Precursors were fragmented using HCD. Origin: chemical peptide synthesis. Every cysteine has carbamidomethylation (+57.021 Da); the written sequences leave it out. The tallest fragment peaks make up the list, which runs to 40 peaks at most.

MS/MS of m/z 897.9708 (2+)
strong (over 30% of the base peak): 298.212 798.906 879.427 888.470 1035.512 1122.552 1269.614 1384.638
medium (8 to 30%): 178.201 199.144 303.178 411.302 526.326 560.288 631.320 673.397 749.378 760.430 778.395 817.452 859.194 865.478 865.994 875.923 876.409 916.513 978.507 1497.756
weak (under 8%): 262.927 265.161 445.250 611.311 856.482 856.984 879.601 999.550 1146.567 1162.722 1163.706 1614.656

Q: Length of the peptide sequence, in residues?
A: 18 residues.

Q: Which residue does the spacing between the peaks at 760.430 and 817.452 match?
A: Observed difference: 57.022. Matching residue: glycine (G). Residue mass: 57.021.

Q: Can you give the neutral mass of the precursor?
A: It comes to 1793.927 Da, via (m/z − 1.00728) × 2.

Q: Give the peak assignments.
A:
  303.178 y3 +GAR
  445.250 y5 +AA
  560.288 y6 +D
  631.320 y7 +A
  778.395 y8 +F
  879.427 y9 +T
  978.507 y10 +V
  1035.512 y11 +G
  1122.552 y12 +S
  1269.614 y13 +F
  1384.638 y14 +D
  1497.756 y15 +L
  749.378 y15 2+
  798.906 y16 2+ +V
  199.144 b2 +VV
  298.212 b3 +V
  411.302 b4 +L
  526.326 b5 +D
  673.397 b6 +F
  760.430 b7 +S
  817.452 b8 +G
  916.513 b9 +V
  999.550 b10-H2O

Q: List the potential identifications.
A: VVVLDFSGVTFADAAGAR
Probability: 0.99

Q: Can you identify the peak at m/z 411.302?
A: It is b4 at m/z 411.302: the first 4 residues (VVVL), charge 1+.

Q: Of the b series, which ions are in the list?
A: b2, b3, b4, b5, b6, b7, b8 and b9.